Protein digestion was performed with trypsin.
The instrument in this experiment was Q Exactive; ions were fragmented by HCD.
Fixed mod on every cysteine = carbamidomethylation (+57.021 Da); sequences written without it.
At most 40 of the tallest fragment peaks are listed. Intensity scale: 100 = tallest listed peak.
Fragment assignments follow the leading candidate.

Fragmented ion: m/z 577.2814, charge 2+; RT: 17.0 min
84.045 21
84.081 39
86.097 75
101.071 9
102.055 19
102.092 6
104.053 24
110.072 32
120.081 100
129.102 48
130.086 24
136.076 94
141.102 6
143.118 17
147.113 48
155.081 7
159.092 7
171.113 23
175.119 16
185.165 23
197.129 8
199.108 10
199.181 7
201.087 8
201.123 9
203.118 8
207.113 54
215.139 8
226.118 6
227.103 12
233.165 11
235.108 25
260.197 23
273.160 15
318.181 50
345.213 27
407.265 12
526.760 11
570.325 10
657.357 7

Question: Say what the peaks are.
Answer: 120.081 (imm F) | 136.076 (imm Y) | 207.113 (a2) | 147.113 (y1) | 129.102 (y1-H2O) | 84.081 (imm K-NH3) | 345.213 (y3) | 235.108 (b2) | 130.086 (y1-NH3) | 171.113 (int. PT-CO) | 199.108 (int. PT) | 570.325 (y6) | 155.081 (int. PG) | 657.357 (y7) | 226.118 (int. PGA)

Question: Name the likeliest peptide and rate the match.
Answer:
1) YAFDSPGAPTK, 0.99

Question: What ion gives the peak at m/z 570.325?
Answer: Peak at m/z 570.325, assigned y6: the last 6 residues (PGAPTK), charge 1+.